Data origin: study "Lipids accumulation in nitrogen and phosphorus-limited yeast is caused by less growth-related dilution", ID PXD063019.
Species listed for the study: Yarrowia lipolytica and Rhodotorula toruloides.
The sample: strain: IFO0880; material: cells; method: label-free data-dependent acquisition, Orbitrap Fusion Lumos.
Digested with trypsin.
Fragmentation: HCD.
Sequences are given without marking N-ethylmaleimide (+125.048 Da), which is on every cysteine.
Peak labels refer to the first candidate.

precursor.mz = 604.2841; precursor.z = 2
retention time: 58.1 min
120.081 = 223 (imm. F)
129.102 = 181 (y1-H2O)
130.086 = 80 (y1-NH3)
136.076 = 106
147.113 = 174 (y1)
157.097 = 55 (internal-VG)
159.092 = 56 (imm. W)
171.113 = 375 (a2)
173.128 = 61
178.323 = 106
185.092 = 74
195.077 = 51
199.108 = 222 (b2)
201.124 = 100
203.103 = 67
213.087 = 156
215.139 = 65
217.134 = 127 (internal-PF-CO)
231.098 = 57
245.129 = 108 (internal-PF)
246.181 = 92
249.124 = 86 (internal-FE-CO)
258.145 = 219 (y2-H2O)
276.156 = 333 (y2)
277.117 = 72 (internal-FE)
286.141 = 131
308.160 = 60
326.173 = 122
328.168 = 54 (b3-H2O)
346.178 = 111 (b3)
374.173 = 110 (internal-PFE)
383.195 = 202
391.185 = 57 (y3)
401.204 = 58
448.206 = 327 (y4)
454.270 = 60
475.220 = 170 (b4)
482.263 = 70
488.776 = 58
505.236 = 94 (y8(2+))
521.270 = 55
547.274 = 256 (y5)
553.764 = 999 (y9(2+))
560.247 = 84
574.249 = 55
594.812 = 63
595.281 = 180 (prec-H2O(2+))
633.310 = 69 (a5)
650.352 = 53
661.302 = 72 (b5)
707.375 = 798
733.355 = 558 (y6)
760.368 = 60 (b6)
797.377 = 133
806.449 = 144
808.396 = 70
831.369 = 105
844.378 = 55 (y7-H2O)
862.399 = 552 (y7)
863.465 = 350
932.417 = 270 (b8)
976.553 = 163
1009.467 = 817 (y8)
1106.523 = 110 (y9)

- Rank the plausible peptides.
  TPFEWVGDEK (99%)

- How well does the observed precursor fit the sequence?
  Since the calculated m/z is 604.2851, the error works out to -1.7 ppm.

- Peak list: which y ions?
  y1, y2, y3, y4, y5, y6, y7, y8 and y9.